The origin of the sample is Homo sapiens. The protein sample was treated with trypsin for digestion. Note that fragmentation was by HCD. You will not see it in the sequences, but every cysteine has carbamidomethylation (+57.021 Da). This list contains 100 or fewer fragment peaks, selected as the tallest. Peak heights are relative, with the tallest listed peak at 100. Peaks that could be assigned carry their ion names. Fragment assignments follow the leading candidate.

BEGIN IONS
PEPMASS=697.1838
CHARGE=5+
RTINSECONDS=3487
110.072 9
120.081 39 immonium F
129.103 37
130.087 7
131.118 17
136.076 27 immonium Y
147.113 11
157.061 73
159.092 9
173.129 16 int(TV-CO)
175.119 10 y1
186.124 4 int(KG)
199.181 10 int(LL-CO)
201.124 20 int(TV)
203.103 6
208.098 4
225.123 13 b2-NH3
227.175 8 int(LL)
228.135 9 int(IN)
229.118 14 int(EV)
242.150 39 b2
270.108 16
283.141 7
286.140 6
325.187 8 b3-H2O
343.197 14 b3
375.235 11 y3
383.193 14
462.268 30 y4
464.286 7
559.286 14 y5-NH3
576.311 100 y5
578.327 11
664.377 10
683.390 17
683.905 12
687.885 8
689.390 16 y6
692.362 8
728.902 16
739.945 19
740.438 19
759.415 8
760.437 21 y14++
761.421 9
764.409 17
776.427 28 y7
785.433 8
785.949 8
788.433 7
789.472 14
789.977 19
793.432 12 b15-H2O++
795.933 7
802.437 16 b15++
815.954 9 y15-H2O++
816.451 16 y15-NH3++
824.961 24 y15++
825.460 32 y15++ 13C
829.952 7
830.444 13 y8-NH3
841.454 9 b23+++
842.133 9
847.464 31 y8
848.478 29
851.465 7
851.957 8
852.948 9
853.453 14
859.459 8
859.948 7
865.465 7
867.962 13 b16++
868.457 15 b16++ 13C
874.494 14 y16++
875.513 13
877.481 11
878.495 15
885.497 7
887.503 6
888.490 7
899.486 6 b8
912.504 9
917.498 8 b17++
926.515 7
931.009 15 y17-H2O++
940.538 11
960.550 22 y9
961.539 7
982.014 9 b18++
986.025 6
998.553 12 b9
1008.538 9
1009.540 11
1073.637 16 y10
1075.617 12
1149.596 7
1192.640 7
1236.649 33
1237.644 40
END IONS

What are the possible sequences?
LQTVAEKEVKGAVYSMVEFNGKLLASINSTVR (99%)

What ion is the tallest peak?
For m/z 576.311, the assignment is y5: the last 5 residues (NSTVR), charge 1+.

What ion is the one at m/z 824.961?
Peak at m/z 824.961, assigned y15++: the last 15 residues (EFNGKLLASINSTVR), charge 2+.

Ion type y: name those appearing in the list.
y1, y3, y4, y5, y6, y7, y8, y9, y10, y14, y15 and y16.